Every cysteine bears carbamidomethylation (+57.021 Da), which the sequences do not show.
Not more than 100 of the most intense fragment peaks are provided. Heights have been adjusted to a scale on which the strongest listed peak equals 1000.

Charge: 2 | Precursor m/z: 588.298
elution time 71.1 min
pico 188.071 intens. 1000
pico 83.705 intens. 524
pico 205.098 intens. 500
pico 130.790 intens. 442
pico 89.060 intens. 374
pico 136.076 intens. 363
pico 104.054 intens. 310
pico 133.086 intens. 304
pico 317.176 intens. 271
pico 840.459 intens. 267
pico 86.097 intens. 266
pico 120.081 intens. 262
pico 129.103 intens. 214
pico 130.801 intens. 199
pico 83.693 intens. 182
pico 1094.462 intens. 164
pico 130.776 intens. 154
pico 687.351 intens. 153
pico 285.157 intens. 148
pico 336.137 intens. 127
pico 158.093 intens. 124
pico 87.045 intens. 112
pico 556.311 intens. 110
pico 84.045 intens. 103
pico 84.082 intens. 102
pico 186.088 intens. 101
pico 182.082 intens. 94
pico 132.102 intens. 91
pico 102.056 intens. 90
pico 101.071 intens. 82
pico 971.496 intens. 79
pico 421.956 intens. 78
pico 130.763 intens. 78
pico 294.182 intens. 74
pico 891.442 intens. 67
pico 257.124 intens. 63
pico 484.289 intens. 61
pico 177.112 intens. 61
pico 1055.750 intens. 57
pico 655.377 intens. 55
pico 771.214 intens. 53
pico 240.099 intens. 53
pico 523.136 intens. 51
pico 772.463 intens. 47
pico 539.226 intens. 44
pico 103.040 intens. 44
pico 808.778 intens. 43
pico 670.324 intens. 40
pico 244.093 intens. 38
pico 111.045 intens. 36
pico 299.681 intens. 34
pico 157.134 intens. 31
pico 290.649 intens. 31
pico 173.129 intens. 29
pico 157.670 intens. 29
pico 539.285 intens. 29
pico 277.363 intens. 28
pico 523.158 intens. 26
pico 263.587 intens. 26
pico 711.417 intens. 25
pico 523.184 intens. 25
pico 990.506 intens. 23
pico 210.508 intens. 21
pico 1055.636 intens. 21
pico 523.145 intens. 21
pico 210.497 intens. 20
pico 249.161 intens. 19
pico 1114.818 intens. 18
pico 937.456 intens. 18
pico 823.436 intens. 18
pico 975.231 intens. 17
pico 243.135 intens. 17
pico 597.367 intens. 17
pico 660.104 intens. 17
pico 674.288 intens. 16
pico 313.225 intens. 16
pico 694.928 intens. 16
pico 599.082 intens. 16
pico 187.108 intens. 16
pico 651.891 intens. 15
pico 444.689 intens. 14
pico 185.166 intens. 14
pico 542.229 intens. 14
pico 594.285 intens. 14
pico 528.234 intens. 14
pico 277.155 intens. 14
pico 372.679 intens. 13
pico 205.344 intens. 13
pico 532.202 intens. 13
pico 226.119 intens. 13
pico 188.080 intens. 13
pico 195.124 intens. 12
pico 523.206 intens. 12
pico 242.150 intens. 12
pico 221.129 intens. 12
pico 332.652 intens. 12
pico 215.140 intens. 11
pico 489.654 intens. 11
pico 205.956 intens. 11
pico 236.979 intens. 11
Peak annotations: 205.098 (y_1+ +W) | 336.137 (y_2+ +M) | 891.442 (y_7+) | 990.506 (y_8+ +V) | 186.088 (b_2+ +NA) | 285.157 (b_3+ +V) | 484.289 (b_5+ +KA) | 597.367 (b_6+ +L) | 711.417 (b_7+ +N) | 840.459 (b_8+ +E) | 971.496 (b_9+ +M) | 823.436 (b_8-NH3+) | 158.093 (a_2+) | 313.225 (internal KAL) | 84.045 (E-H2O immonium) | 84.082 (K-NH3 immonium) | 86.097 (L/I immonium) | 102.056 (E immonium) | 104.054 (M immonium)
Candidates, best first: {"NAVKALNEMW": "almost certain, 99%"}
PTMs: none
Chemical formula: C52H82N14O15S
Order not shown by the fragments: N1-A2, K4-A5

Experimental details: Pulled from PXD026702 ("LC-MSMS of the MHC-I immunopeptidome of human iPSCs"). The sample was obtained from Homo sapiens. Sample conditions: strain: Fibro-iPSC; material: cells; treatment: interferon gamma; dose: 40 ng/mL; time: 72 hours; extract: MHC class I immunoprecipitation (W6/32). The peptides under study were measured in the absence of a protease digestion step. Source instrument: Q Exactive HF.